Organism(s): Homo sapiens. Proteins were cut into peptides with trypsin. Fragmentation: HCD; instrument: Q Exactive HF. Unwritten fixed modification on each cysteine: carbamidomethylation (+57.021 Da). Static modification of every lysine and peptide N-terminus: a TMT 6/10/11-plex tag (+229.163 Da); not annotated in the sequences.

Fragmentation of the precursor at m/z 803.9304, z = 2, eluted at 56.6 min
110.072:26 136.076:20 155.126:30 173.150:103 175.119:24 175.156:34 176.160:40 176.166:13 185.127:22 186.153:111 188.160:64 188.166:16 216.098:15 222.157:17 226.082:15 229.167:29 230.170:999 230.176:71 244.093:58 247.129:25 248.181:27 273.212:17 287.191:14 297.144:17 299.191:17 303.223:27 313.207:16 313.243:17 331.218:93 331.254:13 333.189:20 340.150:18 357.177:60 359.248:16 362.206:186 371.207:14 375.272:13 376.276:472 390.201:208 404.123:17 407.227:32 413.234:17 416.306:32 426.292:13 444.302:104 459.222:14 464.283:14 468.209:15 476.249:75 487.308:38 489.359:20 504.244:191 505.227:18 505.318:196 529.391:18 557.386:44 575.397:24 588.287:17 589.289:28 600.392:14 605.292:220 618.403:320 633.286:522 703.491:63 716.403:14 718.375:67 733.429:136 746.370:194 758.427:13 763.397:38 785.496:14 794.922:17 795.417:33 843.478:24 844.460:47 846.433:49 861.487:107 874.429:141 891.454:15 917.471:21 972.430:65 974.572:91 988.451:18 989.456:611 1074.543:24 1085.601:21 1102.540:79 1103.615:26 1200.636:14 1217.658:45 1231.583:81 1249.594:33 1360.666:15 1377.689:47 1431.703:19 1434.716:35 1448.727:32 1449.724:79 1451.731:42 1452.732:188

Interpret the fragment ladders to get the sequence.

Charge 2+ and m/z 803.9304 put the neutral mass of the precursor at 1605.846 Da.

Series: y; read from: C-terminus; start: water plus a proton (19.018):
y1 376.276: +357.258 = K(+229.16)
y2 505.318: +129.042 = E
y3 618.403: +113.085 = L/I
y4 733.429: +115.026 = D
y5 861.487: +128.058 = Q
y6 974.572: +113.085 = L/I
y7 1103.615: +129.043 = E
y8 1217.658: +114.043 = N
Remainder from the last y ion to MH+: 389.20 = C(+57.02) with the terminal +229.16

Start at 1.007 (a proton) and follow the b series from the N-terminus:
b1 390.201: +389.194 = C(+57.02) with the terminal +229.16
b2 504.244: +114.043 = N
b3 633.286: +129.042 = E
b4 746.370: +113.084 = L/I
b5 874.429: +128.059 = Q
b6 989.456: +115.027 = D
b7 1102.540: +113.084 = L/I
b8 1231.583: +129.043 = E
MH+ - H2O - last b ion: 357.26 = K(+229.16)

So the match is CNELQDIEK, and its mass works out to 1605.844 Da. Telling L from I takes more than these masses.

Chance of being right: 0.99
Fragment assignments: 230.170 [cleaved tag], 989.456 [b6], 633.286 [b3], 376.276 [y1], 618.403 [y3], 605.292 [a3], 390.201 [b1], 505.318 [y2], 746.370 [b4], 504.244 [b2], 362.206 [a1], 874.429 [b5], 733.429 [y4], 861.487 [y5], 974.572 [y6], 1231.583 [b8], 1102.540 [b7], 476.249 [a2], 718.375 [a4], 972.430 [b6-NH3], 357.177 [int. NEL], 244.093 [int. NE], 846.433 [a5], 844.460 [y5-NH3], 1217.658 [y8], 487.308 [y2-H2O], 795.417 [prec-NH3^2+], 1103.615 [y7], 843.478 [y5-H2O], 1074.543 [a7], 1085.601 [y7-H2O], 794.922 [prec-H2O^2+], 359.248 [y1-NH3], 216.098 [int. NE-CO], 226.082 [int. NE-H2O], 716.403 [y4-NH3], 600.392 [y3-H2O], 1200.636 [y8-NH3]